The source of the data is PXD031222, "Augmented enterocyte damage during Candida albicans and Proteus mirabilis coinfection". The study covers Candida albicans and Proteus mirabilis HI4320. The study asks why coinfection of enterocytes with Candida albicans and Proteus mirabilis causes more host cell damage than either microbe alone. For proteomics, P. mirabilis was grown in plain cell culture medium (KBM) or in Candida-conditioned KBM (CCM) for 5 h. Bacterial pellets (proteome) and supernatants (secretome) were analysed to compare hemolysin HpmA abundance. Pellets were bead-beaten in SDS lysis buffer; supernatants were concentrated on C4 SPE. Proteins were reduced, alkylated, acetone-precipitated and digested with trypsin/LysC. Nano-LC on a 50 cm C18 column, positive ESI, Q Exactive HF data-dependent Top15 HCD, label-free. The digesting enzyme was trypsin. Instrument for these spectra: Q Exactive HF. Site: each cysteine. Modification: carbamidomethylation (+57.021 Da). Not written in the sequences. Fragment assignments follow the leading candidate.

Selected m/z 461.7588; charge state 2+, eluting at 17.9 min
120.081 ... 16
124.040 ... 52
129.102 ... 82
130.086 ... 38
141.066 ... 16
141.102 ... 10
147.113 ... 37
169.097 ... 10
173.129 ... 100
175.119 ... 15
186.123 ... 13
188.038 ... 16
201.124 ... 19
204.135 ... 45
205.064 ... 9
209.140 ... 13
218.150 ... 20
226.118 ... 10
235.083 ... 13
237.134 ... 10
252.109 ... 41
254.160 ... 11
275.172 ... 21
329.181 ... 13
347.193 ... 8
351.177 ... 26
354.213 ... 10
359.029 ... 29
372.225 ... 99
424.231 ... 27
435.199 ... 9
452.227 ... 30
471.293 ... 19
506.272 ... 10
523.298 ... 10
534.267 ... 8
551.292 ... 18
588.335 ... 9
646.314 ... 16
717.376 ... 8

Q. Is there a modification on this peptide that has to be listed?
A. Negative.

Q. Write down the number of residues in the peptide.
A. 9 amino acid residues.

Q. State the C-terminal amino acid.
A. The residue is lysine (K).

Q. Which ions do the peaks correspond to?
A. 147.11 (y1) | 204.14 (y2) | 275.17 (y3) | 372.23 (y4) | 471.29 (y5) | 201.12 (b2) | 452.23 (b4) | 551.29 (b5) | 129.10 (y1-H2O) | 130.09 (y1-NH3) | 186.12 (y2-H2O) | 354.21 (y4-H2O) | 435.20 (b4-NH3) | 534.27 (b5-NH3) | 173.13 (a2) | 424.23 (a4) | 523.30 (a5) | 141.10 (PA-CO internal) | 169.10 (PA internal) | 209.14 (HV-CO internal) | 226.12 (PAG internal) | 237.13 (HV internal) | 252.11 (NH internal) | 351.18 (NHV internal)

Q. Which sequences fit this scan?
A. SLNHVPAGK
Confidence in the match: 99%

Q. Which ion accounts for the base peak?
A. At m/z 173.129: a2, corresponding to the first 2 residues (SL), charge 1+, minus CO.

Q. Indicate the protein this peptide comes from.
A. Inorganic pyrophosphatase (ppa, B4F297, Proteus mirabilis), residues 2 to 10.

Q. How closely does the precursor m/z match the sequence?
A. The m/z should be 461.7589 in theory, so the error is -0.2 ppm.